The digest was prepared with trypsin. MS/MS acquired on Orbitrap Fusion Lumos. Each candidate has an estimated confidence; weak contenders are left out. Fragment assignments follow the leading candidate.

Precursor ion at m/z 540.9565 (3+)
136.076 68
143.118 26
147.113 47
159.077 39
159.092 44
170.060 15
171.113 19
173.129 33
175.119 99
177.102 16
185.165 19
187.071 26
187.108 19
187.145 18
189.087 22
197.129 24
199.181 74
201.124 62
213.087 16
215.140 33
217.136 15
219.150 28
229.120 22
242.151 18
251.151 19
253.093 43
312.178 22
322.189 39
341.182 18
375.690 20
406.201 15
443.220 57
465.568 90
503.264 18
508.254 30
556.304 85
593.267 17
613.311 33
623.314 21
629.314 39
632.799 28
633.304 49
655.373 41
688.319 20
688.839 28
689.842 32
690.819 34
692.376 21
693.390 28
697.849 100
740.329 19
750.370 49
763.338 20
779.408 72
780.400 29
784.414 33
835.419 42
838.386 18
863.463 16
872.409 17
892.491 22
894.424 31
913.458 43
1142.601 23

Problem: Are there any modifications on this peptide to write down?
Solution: No, there is none to report.

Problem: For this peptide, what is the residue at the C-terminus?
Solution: R = arginine.

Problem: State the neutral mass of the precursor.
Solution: 1619.848 Da, found by subtracting 1.00728 from the m/z and multiplying the difference by 3.

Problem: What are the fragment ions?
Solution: 175.119 (y1) | 199.181 (a2) | 312.178 (y2) | 443.220 (y3) | 465.568 (y11^3+) | 503.264 (y12^3+) | 556.304 (y4) | 629.314 (y10^2+) | 655.373 (y5) | 688.839 (y11-18^2+) | 697.849 (y11^2+) | 784.414 (y6) | 913.458 (y7) | 1142.601 (y9)

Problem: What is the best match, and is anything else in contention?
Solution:
- LIHDTKEEVLMHR (confidence 99%)